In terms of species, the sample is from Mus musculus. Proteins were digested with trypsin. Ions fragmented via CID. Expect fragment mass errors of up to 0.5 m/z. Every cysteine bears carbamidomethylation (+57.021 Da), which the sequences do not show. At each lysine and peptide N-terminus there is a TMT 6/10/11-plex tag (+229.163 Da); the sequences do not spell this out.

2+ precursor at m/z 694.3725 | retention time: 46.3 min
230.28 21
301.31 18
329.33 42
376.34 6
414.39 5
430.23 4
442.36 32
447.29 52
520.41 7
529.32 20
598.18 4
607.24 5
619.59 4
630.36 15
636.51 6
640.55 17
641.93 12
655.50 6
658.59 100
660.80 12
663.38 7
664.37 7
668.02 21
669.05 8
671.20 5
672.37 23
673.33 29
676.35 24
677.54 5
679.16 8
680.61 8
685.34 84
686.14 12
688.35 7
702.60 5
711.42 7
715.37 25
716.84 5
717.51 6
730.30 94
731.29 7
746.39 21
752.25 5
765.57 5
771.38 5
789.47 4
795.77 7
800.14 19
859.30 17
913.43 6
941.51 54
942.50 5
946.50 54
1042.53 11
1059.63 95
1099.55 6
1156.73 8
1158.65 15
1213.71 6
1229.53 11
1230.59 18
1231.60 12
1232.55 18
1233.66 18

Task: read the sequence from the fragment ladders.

The precursor ion at m/z 694.3725 carries charge 2+, so its neutral mass is 1386.730 Da.

Start at 19.018 (water plus a proton) and follow the y series from the C-terminus:
y(n) 447.29: +428.27 = a gap consistent with A + K(+229.16)
y(n) 673.33: +226.04 = a gap consistent with E + P, or L/I + L/I
y(n) 730.30: +56.97 = G
y(n) 859.30: +129.00 = E
y(n) 946.50: +87.20 = S
y(n) 1059.63: +113.13 = L/I
MH+ minus the last y ion: 328.11 = V with the terminal +229.16

b series, read from the N-terminus, beginning at a proton (1.007):
b1 329.33: +328.32 = V with the terminal +229.16
b2 442.36: +113.03 = L/I
b3 529.32: +86.96 = S
b4 658.59: +129.27 = E
b5 715.37: +56.78 = G
b7 941.51: +226.14 = a gap consistent with E + P, or L/I + L/I
b8 1042.53: +101.02 = T
b9 1099.55: +57.02 = G
b10 1156.73: +57.18 = G
b11 1213.71: +56.98 = G
Beyond the last b ion, up to the whole peptide (MH+, less water): 156.02 = R

That gives VLSEG[226.14 Da]TGGGR; these steps do not settle the rest. Leu and Ile weigh the same, so both are written L.

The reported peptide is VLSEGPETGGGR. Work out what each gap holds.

PE weighs 226.095, for the gap of 226.14.
Its calculated mass is 1386.731 Da, and the precursor gives 1386.730.

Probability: 99%
Fragment ions:
658.59 → b4
1059.63 → y11
730.30 → y8
685.34 → parent-H2O++
941.51 → b7
946.50 → y10
447.29 → y5
329.33 → b1
442.36 → b2
673.33 → y7
715.37 → b5
529.32 → b3
301.31 → a1
640.55 → b4-H2O
859.30 → y9
630.36 → a4
1042.53 → b8
1156.73 → b10
731.29 → y8 iso1
1213.71 → b11
1099.55 → b9
942.50 → b7 iso1
414.39 → a2